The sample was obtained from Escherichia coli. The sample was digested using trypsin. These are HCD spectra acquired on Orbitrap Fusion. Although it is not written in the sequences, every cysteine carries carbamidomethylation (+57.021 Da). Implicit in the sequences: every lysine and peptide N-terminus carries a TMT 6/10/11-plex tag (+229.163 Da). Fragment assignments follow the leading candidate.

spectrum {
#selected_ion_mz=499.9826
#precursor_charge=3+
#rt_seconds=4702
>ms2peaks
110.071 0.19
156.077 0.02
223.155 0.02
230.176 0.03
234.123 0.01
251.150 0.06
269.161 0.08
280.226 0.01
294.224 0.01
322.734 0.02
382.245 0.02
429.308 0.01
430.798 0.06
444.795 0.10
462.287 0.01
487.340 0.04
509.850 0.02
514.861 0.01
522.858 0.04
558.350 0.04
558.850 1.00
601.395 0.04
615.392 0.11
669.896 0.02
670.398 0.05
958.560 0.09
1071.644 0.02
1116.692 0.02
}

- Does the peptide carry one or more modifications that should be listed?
  No modification to report.

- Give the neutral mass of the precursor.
  1496.926 Da, obtained as 3 × (m/z − 1.00728).

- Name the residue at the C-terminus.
  Leucine or isoleucine [L/I].

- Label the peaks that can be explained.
  269.161 y2 | 382.245 y3 | 294.224 b1++ | 322.734 b2++ | 444.795 b4++ | 1116.692 b6 | 558.850 b6++ | 615.392 b7++ | 110.071 immonium H

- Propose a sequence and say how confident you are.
  KGPFIDLHL (probable)

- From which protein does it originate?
  Small ribosomal subunit protein uS19 (rpsS, P0A7U5), residues 7 to 15.